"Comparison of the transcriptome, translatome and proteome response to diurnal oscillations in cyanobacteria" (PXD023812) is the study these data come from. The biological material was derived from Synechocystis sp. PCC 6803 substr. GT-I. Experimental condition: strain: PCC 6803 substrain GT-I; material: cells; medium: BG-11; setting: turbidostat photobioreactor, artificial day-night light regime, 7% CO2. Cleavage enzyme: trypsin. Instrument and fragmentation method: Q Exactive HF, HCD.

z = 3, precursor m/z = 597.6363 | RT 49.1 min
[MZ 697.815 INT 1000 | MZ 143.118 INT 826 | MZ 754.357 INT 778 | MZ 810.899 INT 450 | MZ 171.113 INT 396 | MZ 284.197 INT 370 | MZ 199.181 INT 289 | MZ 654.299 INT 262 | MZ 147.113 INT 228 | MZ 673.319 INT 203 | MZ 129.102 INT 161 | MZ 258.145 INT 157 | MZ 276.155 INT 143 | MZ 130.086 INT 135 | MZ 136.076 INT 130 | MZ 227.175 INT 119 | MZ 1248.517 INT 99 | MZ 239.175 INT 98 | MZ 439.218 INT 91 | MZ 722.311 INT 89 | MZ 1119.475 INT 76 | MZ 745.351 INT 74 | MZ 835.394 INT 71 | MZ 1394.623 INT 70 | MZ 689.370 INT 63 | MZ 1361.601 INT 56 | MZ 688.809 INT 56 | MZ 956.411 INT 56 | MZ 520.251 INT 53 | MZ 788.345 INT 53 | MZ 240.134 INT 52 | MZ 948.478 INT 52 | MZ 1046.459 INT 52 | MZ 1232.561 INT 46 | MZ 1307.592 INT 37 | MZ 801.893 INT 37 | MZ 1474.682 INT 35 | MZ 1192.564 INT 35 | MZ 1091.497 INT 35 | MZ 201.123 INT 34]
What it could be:
- GLLLSN(deam)TFRN(deam)SFYEK [confident, 99%]
Modifications: deamidation on N6 and deamidation on N10
Chemical formula: C82H123N19O26
Theoretical neutral mass: 1789.8887 Da
Precursor mass error: -0.9 ppm
Matched intensity: 88%
Cleavages seen: 10 of 14
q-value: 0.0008
Protein: Phycobilisome rod-core linker polypeptide CpcG (cpcG, P73093)
Protein positions: 83-97
Residues the ladder does not order: G1-L2, T7-R9, S11-F12
Peak identities: 147.113 [y1 +K], 276.155 [y2 +E], 439.218 [y3 +Y], 673.319 [y5 +SF], 788.345 [y6 +N(deam)], 1192.564 [y9 +TFR], 1307.592 [y10 +N(deam)], 654.299 [y10++], 1394.623 [y11 +S], 697.815 [y11++], 754.357 [y12++ +L], 810.899 [y13++ +L], 171.113 [b2 +GL], 284.197 [b3 +L], 129.102 [y1-H2O], 130.086 [y1-NH3], 258.145 [y2-H2O], 688.809 [y11-H2O++], 745.351 [y12-H2O++], 801.893 [y13-H2O++], 143.118 [a2], 199.181 [int LL-CO], 201.123 [int LS], 227.175 [int LL], 520.251 [int N(deam)TFR], 136.076 [Imm-Y]